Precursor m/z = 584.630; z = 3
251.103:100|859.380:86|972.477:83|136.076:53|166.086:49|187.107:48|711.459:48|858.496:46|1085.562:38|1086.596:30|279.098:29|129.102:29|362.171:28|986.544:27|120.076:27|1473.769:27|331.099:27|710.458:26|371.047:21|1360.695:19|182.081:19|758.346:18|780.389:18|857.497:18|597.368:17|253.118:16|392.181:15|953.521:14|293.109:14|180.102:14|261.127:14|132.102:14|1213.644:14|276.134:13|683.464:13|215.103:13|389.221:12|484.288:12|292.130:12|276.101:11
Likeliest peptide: DYLM(+15.99)KILTERGYSF - 90%
Mods: oxidation on M4; Molecular formula: C80H122N18O24S; Calculated mass: 1750.8600 Da; Neutral mass: 1750.868 Da; Order taken from the database: D1-Y2, M4-K5, L7-T8, E9-Y12
Interpreted peaks:
251.103 a2
972.477 y8
136.076 immonium Y
166.086 y1
1085.562 y9
279.098 b2
1473.769 y12
1360.695 y11
758.346 y6
780.389 b6
253.118 y2
392.181 b3
261.127 int LM(+15.99)
389.221 int LM(+15.99)K

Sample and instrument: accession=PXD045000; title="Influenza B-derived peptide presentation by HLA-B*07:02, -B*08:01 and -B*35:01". Sampled organism(s): Homo sapiens. Conditions of this sample: strain: C1R.B*35:01; material: B-lymphoblastoid cells; genotype: transfected with HLA-B*35:01; treatment: uninfected; extract: HLA class I peptides immunopurified with W6/32 antibody; fraction: pool 8. Enzyme: none (no digestion step). Instrument: Q Exactive.